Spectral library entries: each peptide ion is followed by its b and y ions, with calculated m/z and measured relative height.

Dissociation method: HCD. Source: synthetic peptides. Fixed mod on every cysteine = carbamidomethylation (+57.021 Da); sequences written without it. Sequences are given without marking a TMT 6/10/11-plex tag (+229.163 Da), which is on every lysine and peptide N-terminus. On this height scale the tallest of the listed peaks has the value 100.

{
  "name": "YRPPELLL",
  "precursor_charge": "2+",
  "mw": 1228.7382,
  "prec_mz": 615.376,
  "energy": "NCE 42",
  "masses": [436.745, 493.287, 245.186, 681.418, 872.483, 393.234, 549.335, 132.102, 549.829, 985.567, 372.224, 584.365, 837.519],
  "heights": [100, 31, 19, 19, 18, 16, 14, 11, 10, 6, 5, 2, 2],
  "ion": ["b5 2+", "b6 2+", "y2", "y6", "b5", "b1", "b2", "y1", "b7 2+", "b6", "b4 2+", "y5", "y7"]
}

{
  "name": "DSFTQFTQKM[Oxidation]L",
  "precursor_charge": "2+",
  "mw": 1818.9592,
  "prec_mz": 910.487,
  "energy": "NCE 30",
  "masses": [771.422, 345.197, 808.404, 432.229, 579.298, 680.345, 844.940, 955.472],
  "heights": [100, 83, 50, 33, 33, 33, 33, 17],
  "ion": ["b9 2+", "b1", "b5", "b2", "b3", "b4", "b10 2+", "b6"]
}

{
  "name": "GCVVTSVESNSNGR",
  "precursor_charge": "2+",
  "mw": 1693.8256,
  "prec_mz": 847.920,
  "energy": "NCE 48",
  "masses": [447.222, 546.291, 287.192, 175.119, 645.359, 634.290, 232.140, 746.407, 833.439, 433.215, 346.183, 763.333, 949.433, 1050.481, 1149.549, 862.401, 932.507, 1061.550],
  "heights": [100, 65, 42, 32, 32, 17, 15, 15, 12, 11, 8, 3, 3, 3, 3, 2, 2, 2],
  "ion": ["b2", "b3", "b1", "y1", "b4", "y6", "y2", "b5", "b6", "y4", "y3", "y7", "y9", "y10", "y11", "y8", "b7", "b8"]
}

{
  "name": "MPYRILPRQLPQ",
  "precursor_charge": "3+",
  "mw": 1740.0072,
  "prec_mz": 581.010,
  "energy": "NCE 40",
  "masses": [244.129, 361.211, 147.076, 389.218, 738.426, 628.879, 502.302, 690.909, 964.594, 621.327, 851.510, 445.760, 357.213, 458.263, 550.828, 560.851, 692.908, 1120.695, 641.373, 1003.596, 642.383],
  "heights": [100, 50, 29, 28, 27, 22, 21, 14, 11, 10, 10, 6, 4, 4, 4, 3, 3, 3, 2, 2, 1],
  "ion": ["y2", "b1", "y1", "b4 2+", "y6", "b8 2+", "b6 2+", "y11 2+", "y8", "b3", "y7", "b5 2+", "y3", "b2", "b7 2+", "y9 2+", "b9 2+", "y9", "y5", "b6", "y10 2+"]
}

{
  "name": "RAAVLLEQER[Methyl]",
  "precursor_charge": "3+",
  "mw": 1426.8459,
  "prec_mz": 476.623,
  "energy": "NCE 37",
  "masses": [575.278, 189.135, 688.362, 370.753, 446.236, 491.816, 427.295, 801.446, 314.211, 555.845, 627.414, 264.676, 740.498, 193.639, 620.367, 229.158, 528.346, 982.625, 318.177, 900.515, 853.582, 1042.589, 971.552, 386.271],
  "heights": [100, 95, 90, 64, 56, 55, 44, 38, 36, 32, 32, 25, 25, 21, 20, 10, 10, 10, 9, 8, 7, 6, 5, 4],
  "ion": ["y4", "y1", "y5", "b5 2+", "y3", "b7 2+", "b6 2+", "y6", "b4 2+", "b8 2+", "b4", "b3 2+", "b5", "b1 2+", "b9 2+", "b2 2+", "b3", "b7", "y2", "y7", "b6", "y9", "y8", "b1"]
}

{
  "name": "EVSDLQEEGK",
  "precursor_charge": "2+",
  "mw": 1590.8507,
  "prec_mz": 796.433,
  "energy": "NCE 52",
  "masses": [359.213, 660.340, 458.281, 545.313, 433.297, 376.276, 562.340, 773.424, 691.382, 901.483],
  "heights": [100, 60, 17, 12, 11, 8, 6, 5, 3, 3],
  "ion": ["b1", "b4", "b2", "b3", "y2", "y1", "y3", "b5", "y4", "b6"]
}

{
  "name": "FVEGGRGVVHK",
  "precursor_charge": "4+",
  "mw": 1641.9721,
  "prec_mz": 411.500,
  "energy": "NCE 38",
  "masses": [376.276, 516.295, 257.171, 565.830, 513.335, 377.239, 466.761, 476.307, 519.822, 584.343, 438.250, 605.350, 634.359, 633.878, 346.884, 306.705, 612.403, 719.393, 1031.583, 423.242, 491.311],
  "heights": [100, 52, 34, 34, 28, 27, 27, 21, 15, 13, 9, 9, 9, 8, 5, 3, 3, 3, 3, 2, 2],
  "ion": ["y1", "b8 2+", "y2 2+", "b9 2+", "y2", "b1", "b7 2+", "b2", "y8 2+", "y9 2+", "b6 2+", "b3", "b10 2+", "y10 2+", "y8 3+", "y3 2+", "y3", "b5", "b8", "b10 3+", "y7 2+"]
}

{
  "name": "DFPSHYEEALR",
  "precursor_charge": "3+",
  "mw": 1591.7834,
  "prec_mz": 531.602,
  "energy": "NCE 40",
  "masses": [492.266, 175.119, 345.197, 676.350, 780.389, 617.325, 488.283, 589.318, 359.240, 407.208, 459.227, 288.203, 553.261, 917.448, 488.740, 617.783, 813.409, 1004.480, 551.270, 502.743, 1101.532],
  "heights": [100, 84, 83, 81, 65, 57, 30, 26, 25, 16, 16, 8, 8, 8, 6, 6, 5, 5, 3, 2, 2],
  "ion": ["b2", "y1", "b1", "b4", "y6", "y5", "y4", "b3", "y3", "b5 2+", "y7 2+", "y2", "b7 2+", "y7", "b6 2+", "b8 2+", "b5", "y8", "y9 2+", "y8 2+", "y9"]
}

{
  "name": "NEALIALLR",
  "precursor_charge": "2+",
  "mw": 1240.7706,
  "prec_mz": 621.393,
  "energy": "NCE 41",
  "masses": [657.377, 175.119, 841.498, 770.461, 544.293, 473.256, 769.529, 344.213, 898.572, 954.582, 472.324, 698.492, 585.408, 288.203, 401.287],
  "heights": [100, 76, 61, 51, 49, 29, 22, 18, 12, 12, 9, 9, 8, 7, 6],
  "ion": ["b4", "y1", "b6", "b5", "b3", "b2", "y7", "b1", "y8", "b7", "y4", "y6", "y5", "y2", "y3"]
}

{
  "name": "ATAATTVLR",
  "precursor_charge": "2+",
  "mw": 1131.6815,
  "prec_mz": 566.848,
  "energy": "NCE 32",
  "masses": [175.119, 746.425, 845.493, 832.489, 301.207, 544.329, 958.577, 645.377, 731.441, 473.292, 402.255, 660.404, 288.203, 589.367, 387.271, 488.319],
  "heights": [100, 77, 52, 51, 38, 33, 33, 31, 23, 20, 17, 14, 7, 7, 3, 3],
  "ion": ["y1", "b6", "b7", "y8", "b1", "b4", "b8", "b5", "y7", "b3", "b2", "y6", "y2", "y5", "y3", "y4"]
}

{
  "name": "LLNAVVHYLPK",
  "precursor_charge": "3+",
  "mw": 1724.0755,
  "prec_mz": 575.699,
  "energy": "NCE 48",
  "masses": [473.328, 641.418, 570.381, 740.487, 376.276, 343.254, 456.338, 839.555, 586.413, 749.476, 237.168, 488.811],
  "heights": [100, 87, 68, 54, 37, 22, 22, 22, 11, 4, 2, 2],
  "ion": ["y2", "b4", "b3", "b5", "y1", "b1", "b2", "b6", "y3", "y4", "y2 2+", "b7 2+"]
}

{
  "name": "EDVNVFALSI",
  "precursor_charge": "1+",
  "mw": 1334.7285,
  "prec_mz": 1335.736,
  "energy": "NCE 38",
  "masses": [687.351, 474.240, 786.419, 573.308, 933.488, 1004.525, 359.213, 1117.609],
  "heights": [100, 87, 42, 29, 29, 15, 14, 2],
  "ion": ["b4", "b2", "b5", "b3", "b6", "b7", "b1", "b8"]
}

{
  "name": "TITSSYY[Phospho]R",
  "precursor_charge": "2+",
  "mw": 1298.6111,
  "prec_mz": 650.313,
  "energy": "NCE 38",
  "masses": [175.119, 331.218, 719.414, 444.302, 856.324, 545.350, 1125.507, 969.408, 882.477, 755.276, 668.244, 581.212, 418.149],
  "heights": [100, 91, 65, 53, 47, 37, 35, 34, 32, 28, 18, 10, 8],
  "ion": ["y1", "b1", "b5", "b2", "y6", "b3", "b7", "y7", "b6", "y5", "y4", "y3", "y2"]
}